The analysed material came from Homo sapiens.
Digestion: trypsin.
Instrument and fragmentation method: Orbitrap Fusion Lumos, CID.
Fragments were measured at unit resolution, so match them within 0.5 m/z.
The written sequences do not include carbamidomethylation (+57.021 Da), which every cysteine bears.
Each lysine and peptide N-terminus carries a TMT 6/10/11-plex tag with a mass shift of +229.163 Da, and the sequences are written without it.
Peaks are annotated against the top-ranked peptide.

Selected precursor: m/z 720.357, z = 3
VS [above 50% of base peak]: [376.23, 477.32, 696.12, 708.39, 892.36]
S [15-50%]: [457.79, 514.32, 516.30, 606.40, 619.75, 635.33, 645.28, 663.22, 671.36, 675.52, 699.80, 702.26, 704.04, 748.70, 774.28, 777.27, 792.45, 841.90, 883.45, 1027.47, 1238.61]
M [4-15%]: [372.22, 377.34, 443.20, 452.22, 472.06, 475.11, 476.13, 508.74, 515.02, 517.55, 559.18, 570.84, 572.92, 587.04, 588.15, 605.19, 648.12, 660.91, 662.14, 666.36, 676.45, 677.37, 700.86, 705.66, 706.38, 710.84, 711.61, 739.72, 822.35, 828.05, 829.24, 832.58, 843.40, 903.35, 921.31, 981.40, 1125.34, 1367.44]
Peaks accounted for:
mz,ion
376.23,y1
477.32,y2
606.40,y3
663.22,y4
792.45,y5
822.35,y12(2+)
516.30,b3
1238.61,b9
619.75,b9(2+)
748.70,b11(2+)
777.27,b12(2+)
841.90,b13(2+)
892.36,b14(2+)
645.28,y4-H2O
508.74,y7-H2O(2+)
457.79,b7-H3PO4(2+)
1027.47,b8-H3PO4
514.32,b8-H3PO4(2+)
570.84,b9-H3PO4(2+)
635.33,b10-H3PO4(2+)
699.80,b11-H3PO4(2+)
843.40,b14-H3PO4(2+)
883.45,b14-H2O(2+)
377.34,y1 13C
Suggested sequence: NTAS(ph)QNSILEEGETK (tentative) / NTASQNS(ph)ILEEGETK (tentative) / NT(ph)ASQNSILEEGETK (speculative)
Protein match: Disks large-associated protein 5 (DLGAP5, Q15398)
Location: 771-785
Taxon: Homo sapiens